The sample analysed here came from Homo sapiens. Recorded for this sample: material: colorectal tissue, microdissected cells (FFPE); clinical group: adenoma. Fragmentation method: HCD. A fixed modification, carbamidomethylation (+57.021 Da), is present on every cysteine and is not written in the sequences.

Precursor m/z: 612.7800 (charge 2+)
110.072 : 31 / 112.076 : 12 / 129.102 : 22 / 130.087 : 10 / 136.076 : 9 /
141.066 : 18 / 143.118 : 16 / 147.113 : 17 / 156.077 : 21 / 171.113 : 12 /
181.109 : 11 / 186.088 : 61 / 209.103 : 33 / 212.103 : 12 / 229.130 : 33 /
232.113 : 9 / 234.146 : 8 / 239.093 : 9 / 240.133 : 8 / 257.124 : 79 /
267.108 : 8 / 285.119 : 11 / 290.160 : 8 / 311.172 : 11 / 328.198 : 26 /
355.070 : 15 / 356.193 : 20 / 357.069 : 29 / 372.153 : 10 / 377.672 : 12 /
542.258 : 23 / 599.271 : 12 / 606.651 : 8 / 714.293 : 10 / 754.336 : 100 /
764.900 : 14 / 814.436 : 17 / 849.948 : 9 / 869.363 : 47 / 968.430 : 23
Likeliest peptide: GGAAVDPDSGLEH
Confidence in the match: confident
Not ruled out: n/a
Mods: none
Formula: C50H77N15O21
Mass error: +2.9 ppm
Explained intensity: 63%
Bond coverage: 7 of 12
Protein match: Poly [ADP-ribose] polymerase 1 (PARP1, P09874)
Observed mass: 1223.545 Da
Order not shown by the fragments: G1-A3, P7-D8, S9-L11
Labelled peaks:
mz,ion
156.077,y1
285.119,y2
542.258,y5
754.336,y7
377.672,y7++
869.363,y8
968.430,y9
186.088,b3
257.124,b4
356.193,b5
267.108,y2-H2O
229.130,a4
328.198,a5
143.118,internal AV-CO
171.113,internal AV
599.271,internal PDSGLE
110.072,immonium H